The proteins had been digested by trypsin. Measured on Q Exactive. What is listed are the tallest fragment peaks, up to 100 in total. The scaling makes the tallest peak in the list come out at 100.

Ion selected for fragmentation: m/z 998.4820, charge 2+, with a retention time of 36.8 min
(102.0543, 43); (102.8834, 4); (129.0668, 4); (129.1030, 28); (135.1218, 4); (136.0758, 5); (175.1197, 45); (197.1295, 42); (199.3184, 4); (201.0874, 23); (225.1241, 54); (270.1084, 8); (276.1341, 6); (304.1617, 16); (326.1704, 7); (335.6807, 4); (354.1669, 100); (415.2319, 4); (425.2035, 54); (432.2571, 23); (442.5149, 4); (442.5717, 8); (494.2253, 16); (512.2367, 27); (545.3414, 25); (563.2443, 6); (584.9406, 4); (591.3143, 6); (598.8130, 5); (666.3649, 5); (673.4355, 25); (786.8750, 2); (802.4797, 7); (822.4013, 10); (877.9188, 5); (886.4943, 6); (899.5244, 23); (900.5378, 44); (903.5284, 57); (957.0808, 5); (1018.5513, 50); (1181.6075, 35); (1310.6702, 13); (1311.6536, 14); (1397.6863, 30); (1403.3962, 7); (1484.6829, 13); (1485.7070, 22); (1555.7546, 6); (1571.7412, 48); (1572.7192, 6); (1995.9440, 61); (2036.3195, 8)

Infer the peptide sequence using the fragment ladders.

Precursor at m/z 998.4820 and 2+, hence neutral mass 1994.949 Da.

For the y series, read from the C-terminus and start from water plus a proton (19.018):
y1 175.1197: +156.1019 = R
y2 304.1617: +129.0420 = E
y3 432.2571: +128.0954 = K
y4 545.3414: +113.0843 = L/I
y5 673.4355: +128.0941 = K
y6 802.4797: +129.0442 = E
y7 903.5284: +101.0487 = T
y8 1018.5513: +115.0229 = D
y9 1181.6075: +163.0562 = Y
y11 1397.6863: +216.0788 = possibly D + T, or E + S (order not shown)
y13 1571.7412: +174.0549 = tentatively S + S
Gap between the last y ion and the whole peptide (MH+): 424.22 = a gap that this step does not resolve

From a start of one proton (1.007), the b ions read from the N-terminal end:
b? 225.1241: +224.1168 = a gap that this step does not resolve
b? 354.1669: +129.0428 = E
b? 425.2035: +71.0366 = A
b? 512.2367: +87.0332 = S

Between the cleavages of b 512.2367 and y 1397.6863, by the precursor mass: 87.04 = S

Combined: <224.1168>EASS<216.0788>YDTEKLKER. These steps give only the mass of each gap. L = Leu or Ile.

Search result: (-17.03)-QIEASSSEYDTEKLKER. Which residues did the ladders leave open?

Gap 224.1168 -> (-17.03)-QI (224.116)
Gap 216.0788 -> SE (216.075)
The whole peptide comes to 1994.943 Da, against 1994.949 measured.

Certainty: 99%
Peak assignments: 102.0543 (imm(E)); 136.0758 (imm(Y)); 175.1197 (y1+); 197.1295 (a2+); 201.0874 (int EA); 225.1241 (b2+); 304.1617 (y2+); 326.1704 (a3+); 354.1669 (b3+); 415.2319 (y3-NH3+); 425.2035 (b4+); 432.2571 (y3+); 494.2253 (b5-H2O+); 512.2367 (b5+); 545.3414 (y4+); 591.3143 (y9++); 673.4355 (y5+); 802.4797 (y6+); 886.4943 (y7-NH3+); 903.5284 (y7+); 1018.5513 (y8+); 1181.6075 (y9+); 1310.6702 (y10+); 1397.6863 (y11+); 1571.7412 (y13+); 1995.9440 (parent+)